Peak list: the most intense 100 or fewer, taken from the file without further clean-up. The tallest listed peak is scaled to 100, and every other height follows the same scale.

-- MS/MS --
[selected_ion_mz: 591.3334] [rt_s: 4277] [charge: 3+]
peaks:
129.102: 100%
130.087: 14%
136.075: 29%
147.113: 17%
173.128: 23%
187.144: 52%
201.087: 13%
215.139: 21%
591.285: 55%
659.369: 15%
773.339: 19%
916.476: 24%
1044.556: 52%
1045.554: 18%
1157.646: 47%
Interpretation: ISAETIIKEQGLDNLK
Estimated confidence: 0.90
Elemental formula: C77H134N20O27; Theoretical neutral mass: 1770.9727 Da
Labelled peaks: 129.102 (y1-H2O), 1044.556 (y9), 187.144 (internal TI-CO), 1157.646 (y10), 916.476 (y8), 173.128 (a2), 215.139 (internal TI), 1045.554 (y9+i), 147.113 (y1), 659.369 (y6), 130.087 (y1-NH3), 201.087 (internal AE)

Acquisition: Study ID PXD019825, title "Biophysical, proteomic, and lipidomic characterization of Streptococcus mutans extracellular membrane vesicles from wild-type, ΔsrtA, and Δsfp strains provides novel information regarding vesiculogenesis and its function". organism=Streptococcus mutans serotype C. Experimental condition: material: cytoplasmic membrane; medium: Terleckyj defined medium; genotype: srtA deletion. The peptides result from digestion with trypsin. Source instrument: Q Exactive HF.